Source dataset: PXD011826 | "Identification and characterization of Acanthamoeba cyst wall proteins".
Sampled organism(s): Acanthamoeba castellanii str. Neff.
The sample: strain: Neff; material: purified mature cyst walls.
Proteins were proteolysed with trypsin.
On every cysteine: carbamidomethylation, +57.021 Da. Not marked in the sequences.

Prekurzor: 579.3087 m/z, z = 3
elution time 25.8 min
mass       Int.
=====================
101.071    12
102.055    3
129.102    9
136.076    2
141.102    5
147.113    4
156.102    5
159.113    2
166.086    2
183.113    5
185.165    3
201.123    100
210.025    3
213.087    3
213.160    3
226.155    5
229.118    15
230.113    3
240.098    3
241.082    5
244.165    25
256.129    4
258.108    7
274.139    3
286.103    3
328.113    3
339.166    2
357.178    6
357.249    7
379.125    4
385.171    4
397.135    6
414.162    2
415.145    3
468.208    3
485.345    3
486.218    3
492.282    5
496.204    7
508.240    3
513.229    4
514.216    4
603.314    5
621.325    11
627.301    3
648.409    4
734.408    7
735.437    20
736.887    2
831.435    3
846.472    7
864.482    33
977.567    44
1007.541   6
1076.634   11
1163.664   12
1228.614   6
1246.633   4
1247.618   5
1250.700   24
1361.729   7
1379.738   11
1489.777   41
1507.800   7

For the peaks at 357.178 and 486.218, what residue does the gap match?
Peak-to-peak difference 129.040; matches glutamate (E), residue mass 129.043.

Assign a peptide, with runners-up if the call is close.
- DIQESSVIESYKLPK: firm

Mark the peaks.
101.071 Imm-Q | 102.055 Imm-E | 129.102 y1-H2O | 136.076 Imm-Y | 147.113 y1 | 185.165 internal-VI-CO | 201.123 a2 | 213.160 internal-VI | 226.155 y2-H2O | 229.118 b2 | 230.113 internal-QE-CO | 240.098 internal-QE-H2O | 244.165 y2 | 256.129 internal-SSV-H2O | 258.108 internal-QE | 274.139 internal-SSV | 339.166 b3-H2O | 357.178 b3 | 357.249 y3 | 468.208 b4-H2O | 485.345 y4 | 486.218 b4 | 492.282 internal-SYKL | 508.240 internal-ESYK | 648.409 y5 | 735.437 y6 | 846.472 y7-H2O | 864.482 y7 | 977.567 y8 | 1076.634 y9 | 1163.664 y10 | 1250.700 y11 | 1361.729 y12-H2O | 1379.738 y12 | 1489.777 y13-H2O | 1507.800 y13